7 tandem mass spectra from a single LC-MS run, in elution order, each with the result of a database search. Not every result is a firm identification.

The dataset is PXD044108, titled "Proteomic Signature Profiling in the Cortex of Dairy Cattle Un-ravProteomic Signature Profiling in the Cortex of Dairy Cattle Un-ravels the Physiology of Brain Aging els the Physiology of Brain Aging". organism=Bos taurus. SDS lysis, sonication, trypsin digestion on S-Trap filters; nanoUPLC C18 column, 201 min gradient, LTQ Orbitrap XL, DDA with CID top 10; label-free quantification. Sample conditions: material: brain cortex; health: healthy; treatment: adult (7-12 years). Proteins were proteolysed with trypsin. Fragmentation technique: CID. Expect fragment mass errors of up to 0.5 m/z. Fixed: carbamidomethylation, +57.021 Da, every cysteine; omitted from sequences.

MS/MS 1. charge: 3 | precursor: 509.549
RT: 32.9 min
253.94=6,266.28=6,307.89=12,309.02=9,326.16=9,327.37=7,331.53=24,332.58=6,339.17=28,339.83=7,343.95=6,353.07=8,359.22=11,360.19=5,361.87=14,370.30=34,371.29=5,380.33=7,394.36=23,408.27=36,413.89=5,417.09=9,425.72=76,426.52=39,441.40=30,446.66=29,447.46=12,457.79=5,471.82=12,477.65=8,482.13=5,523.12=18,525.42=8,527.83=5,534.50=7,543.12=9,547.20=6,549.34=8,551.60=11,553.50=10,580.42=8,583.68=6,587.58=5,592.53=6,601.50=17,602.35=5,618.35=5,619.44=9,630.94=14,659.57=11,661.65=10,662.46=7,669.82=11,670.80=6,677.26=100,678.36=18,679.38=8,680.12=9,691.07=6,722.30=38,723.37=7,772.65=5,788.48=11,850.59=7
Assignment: GMHVCHQPGN[Deamidated]TCK
Reliability: 99%
Annotation:
mz,ion
408.27,y3
523.12,y4
580.42,y5
677.26,y6
339.17,y6++
471.82,y8++
601.50,y10++
669.82,y11++
326.16,b3
722.30,b6
361.87,b6++
425.72,b7++
678.36,y6 M+1
723.37,b6 M+1

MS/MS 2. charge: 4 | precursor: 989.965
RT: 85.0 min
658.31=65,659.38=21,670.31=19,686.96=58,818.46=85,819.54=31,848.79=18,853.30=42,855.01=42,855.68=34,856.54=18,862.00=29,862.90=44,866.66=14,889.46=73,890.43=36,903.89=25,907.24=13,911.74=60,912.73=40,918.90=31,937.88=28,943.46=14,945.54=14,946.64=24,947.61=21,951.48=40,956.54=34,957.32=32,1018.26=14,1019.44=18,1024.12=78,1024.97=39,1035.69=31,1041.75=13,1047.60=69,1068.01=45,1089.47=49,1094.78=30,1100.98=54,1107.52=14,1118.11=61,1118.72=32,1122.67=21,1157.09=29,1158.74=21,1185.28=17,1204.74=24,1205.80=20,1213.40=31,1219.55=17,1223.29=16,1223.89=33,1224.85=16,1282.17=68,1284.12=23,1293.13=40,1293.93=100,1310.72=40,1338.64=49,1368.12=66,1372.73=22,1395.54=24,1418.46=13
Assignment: KPSPSQGPSGAGATN[Deamidated]GPTETSPKPPGPTPADAEACPAWER
Reliability: 60%
Annotation:
mz,ion
658.31,y5
818.46,y6
889.46,y7
1089.47,y9
1372.73,y12
686.96,y12++
1118.11,y21++
855.01,y24+++
1368.12,y26++
1418.46,y27++
1122.67,b13
1338.64,b15
1395.54,b16
862.00,b19++
1293.13,b28++
1185.28,b26-H2O++
1284.12,b28-H2O++
903.89,b20-NH3++ or b20-H2O++
659.38,y5 M+1
819.54,y6 M+1
890.43,y7 M+1

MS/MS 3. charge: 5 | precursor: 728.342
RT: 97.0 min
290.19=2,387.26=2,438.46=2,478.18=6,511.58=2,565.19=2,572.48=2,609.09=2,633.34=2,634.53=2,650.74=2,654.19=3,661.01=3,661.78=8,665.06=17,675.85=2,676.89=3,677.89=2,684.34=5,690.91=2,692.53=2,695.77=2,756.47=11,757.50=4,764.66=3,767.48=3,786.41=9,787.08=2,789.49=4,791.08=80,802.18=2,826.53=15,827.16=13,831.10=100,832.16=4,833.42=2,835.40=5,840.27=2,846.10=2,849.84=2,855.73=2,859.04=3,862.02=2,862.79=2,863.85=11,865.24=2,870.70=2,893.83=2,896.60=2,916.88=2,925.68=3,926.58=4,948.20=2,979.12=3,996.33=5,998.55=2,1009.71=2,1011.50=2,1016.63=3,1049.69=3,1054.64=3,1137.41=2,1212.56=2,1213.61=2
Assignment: WMCPSDRPLQSNDKEQLQTGWSVHPSGQPDR selected as M+1
Reliability: 30%
Other contenders: WMCPSDRPLQSN[Deamidated]DKEQLQTGWSVHPSGQPDR - 20%; WMCPSDRPLQ[Deamidated]SNDKEQLQTGWSVHPSGQPDR - 10%; WMCPSDRPLQSNDKEQLQ[Deamidated]TGWSVHPSGQPDR - 10%
Annotation under the best match:
mz,ion
756.47,y7
633.34,y11++
478.18,b3
863.85,y23-H2O+++
826.53,y22-H2O+++ or y22-NH3+++
757.50,y7 M+1

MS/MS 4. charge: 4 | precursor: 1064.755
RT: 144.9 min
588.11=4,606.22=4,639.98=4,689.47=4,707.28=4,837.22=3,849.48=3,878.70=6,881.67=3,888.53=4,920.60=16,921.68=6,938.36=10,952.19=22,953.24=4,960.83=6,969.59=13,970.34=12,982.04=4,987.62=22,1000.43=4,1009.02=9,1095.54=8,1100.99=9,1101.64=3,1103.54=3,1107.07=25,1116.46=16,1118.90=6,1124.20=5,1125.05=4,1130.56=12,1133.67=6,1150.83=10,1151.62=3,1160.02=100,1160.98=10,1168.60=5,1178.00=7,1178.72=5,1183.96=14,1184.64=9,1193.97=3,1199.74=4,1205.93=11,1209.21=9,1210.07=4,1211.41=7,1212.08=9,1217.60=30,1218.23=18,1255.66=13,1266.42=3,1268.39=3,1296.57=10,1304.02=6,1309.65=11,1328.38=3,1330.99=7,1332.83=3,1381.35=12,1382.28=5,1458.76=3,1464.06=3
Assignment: GGSGAYITCAPFNPTTENVSTNIFPLLEDHTSEN[Deamidated]KTDEK
Reliability: 40%
Other contenders: GGSGAYITCAPFNPTTENVSTNIFPLLEDHTSENKTDEK selected as M+1 - 15%; GGSGAYITCAPFNPTTENVSTN[Deamidated]IFPLLEDHTSENKTDEK - 15%
Annotation under the best match:
mz,ion
1009.02,y17++
1116.46,y19++
1160.02,y20++
987.62,y26+++
1107.07,y29+++
1130.56,y30+++
1183.96,y31+++
1217.60,y32+++
1309.65,y34+++
606.22,b7
707.28,b8
938.36,b10
1296.57,b13
969.59,b19++
1255.66,y33+++ or b35+++
1381.35,y37+++ or y24++

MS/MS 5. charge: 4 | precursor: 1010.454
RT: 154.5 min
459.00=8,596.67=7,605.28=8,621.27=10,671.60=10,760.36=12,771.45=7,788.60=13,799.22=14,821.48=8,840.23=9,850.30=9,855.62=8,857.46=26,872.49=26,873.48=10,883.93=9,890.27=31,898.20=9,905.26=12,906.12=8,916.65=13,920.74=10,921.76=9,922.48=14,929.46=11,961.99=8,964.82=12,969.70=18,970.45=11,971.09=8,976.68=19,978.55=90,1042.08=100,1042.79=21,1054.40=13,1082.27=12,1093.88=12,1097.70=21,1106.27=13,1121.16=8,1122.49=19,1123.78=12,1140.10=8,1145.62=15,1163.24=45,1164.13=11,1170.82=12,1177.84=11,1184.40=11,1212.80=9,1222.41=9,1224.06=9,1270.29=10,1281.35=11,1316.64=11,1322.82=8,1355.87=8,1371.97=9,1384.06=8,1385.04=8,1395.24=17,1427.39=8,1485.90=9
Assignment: GQSSFSKEELETCMVNQAPGCPDYSILSFMGAFHGR selected as M+1
Reliability: 65%
Other contenders: GQSSFSKEELETCMVN[Deamidated]QAPGCPDYSILSFMGAFHGR - 20%; GQSSFSKEELETCMVNQ[Deamidated]APGCPDYSILSFMGAFHGR - 5%
Either deamidation, or the instrument picked a heavier isotope.
Annotation under the best match:
mz,ion
922.48,y8
1122.49,y10
1322.82,y12
1485.90,y13
929.46,y16++
671.60,y18+++
1042.08,y19++
1163.24,y21++
1212.80,y22++
1222.41,b11
857.46,b15++
978.55,b17++
1106.27,y20++ or y29+++

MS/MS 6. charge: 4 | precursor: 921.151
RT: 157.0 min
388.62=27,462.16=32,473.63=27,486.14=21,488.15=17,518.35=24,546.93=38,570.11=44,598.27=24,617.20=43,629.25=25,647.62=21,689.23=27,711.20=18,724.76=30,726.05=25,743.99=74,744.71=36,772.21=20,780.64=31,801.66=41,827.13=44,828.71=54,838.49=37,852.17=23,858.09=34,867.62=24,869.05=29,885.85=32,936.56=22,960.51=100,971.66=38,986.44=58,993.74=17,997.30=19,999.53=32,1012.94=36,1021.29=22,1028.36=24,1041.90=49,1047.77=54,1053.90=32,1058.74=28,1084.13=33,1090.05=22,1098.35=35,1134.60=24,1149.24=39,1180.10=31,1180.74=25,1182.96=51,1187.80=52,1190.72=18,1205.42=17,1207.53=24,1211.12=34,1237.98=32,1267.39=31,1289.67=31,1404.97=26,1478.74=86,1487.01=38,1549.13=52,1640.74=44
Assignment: CLCLPGYGGDLCDVGLHFCSPGWDAFQGACYK selected as M+1
Reliability: 35%
Annotation:
mz,ion
598.27,y5
743.99,y13++
1237.98,y21++
1098.35,b19++
1404.97,b25++

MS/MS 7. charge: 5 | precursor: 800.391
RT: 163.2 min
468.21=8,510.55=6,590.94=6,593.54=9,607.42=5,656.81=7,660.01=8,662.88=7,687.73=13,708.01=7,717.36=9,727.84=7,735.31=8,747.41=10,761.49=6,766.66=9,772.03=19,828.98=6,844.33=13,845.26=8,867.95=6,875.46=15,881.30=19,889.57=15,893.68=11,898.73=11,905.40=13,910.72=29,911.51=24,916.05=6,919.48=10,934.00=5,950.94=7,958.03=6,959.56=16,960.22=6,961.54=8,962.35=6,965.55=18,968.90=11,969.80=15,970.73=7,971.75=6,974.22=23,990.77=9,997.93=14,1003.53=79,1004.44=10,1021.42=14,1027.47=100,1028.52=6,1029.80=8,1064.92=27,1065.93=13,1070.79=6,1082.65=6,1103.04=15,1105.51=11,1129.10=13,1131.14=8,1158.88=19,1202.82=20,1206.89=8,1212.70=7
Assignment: HQVLEQALADYAQTIHQLAASSQDMIDHEHPENTR selected as M+1
Reliability: 85%
Other contenders: HQVLEQALADYAQTIHQLAASSQDMIDHEHPEN[Deamidated]TR - 10%
Either deamidation, or the instrument picked a heavier isotope.
Annotation under the best match:
mz,ion
747.41,y12++
934.00,y16++
969.80,y17++
1158.88,y20++
844.33,y22+++
1003.53,y26+++
607.42,b5
919.48,b8
1105.51,b10
974.22,b17++
717.36,b6-H2O
735.31,b6 or y6-H2O